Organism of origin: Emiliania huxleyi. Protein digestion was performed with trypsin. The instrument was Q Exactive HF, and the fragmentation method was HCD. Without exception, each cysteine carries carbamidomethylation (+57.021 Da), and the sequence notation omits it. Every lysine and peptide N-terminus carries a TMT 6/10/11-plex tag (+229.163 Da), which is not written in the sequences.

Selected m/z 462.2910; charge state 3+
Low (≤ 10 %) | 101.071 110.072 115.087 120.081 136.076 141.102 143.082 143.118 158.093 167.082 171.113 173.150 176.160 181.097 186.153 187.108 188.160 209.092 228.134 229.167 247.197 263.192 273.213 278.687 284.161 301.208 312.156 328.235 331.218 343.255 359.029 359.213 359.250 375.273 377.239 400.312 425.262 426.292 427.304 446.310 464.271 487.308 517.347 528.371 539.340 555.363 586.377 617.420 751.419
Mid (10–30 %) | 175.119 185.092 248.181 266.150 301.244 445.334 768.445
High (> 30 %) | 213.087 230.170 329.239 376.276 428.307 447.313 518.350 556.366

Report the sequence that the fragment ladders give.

Since the precursor at m/z 462.2910 has charge 3+, its neutral mass is 1383.851 Da.

The y series goes from the C-terminus, and its starting value is water plus a proton (19.018):
y1 376.276: +357.258 = K(+229.16)
y2 447.313: +71.037 = A
y3 518.350: +71.037 = A
y4 617.420: +99.070 = V
Remaining mass between the last y ion and MH+: 767.44 = a gap, not read here

b fragments, read from the N-terminus, starting with one proton (1.007):
b1 329.239: +328.232 = V with the terminal +229.16
b2 428.307: +99.068 = V
b3 556.366: +128.059 = Q
b5 768.445: +212.079 = maybe D + P; order not shown

So far the sequence reads VVQ[212.079]VAAK, with masses in place of the unread parts.

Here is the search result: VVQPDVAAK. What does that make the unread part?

Gap 212.079 -> PD (212.080)
The whole peptide comes to 1383.849 Da, against 1383.851 measured.

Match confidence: very strong, 99%
Assigned peaks: 101.071: imm. Q, 115.087: internal-AA-CO, 143.082: internal-AA, 143.118: internal-VA-CO, 171.113: internal-VA, 185.092: internal-PD-CO, 213.087: internal-PD, 228.134: internal-VQ, 230.170: cleaved tag, 301.244: a1, 312.156: internal-PDV, 329.239: b1, 359.250: y1-NH3, 376.276: y1, 400.312: a2, 428.307: b2, 447.313: y2, 518.350: y3, 528.371: a3, 539.340: b3-NH3, 556.366: b3, 617.420: y4, 751.419: b5-NH3, 768.445: b5